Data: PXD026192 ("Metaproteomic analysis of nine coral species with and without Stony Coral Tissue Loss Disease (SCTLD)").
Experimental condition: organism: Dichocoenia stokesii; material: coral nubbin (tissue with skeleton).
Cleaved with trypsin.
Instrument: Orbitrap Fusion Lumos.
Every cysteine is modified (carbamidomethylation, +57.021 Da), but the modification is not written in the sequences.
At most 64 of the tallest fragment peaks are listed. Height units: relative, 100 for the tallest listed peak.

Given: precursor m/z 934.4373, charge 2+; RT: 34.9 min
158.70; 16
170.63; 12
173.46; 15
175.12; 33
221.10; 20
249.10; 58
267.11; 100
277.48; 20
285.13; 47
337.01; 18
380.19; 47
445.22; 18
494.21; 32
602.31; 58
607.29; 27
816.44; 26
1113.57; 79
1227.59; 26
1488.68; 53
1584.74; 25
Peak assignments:
| m/z | ion |
|---|---|
| 175.12 | y1 |
| 249.10 | b2-H2O |
| 267.11 | b2 |
| 380.19 | b3 |
| 602.31 | y5 |
| 816.44 | y7 |
| 1113.57 | y10 |
| 1488.68 | y13 |
| 1584.74 | y14-NH3 |
Best hit: EHITCNPAETIPMAQR
Confidence: very likely
Close rivals: none in contention
Formula: C77H126N24O26S2 | Monoisotopic mass: 1866.8717 Da | Backbone bonds with an ion: 6 of 15 | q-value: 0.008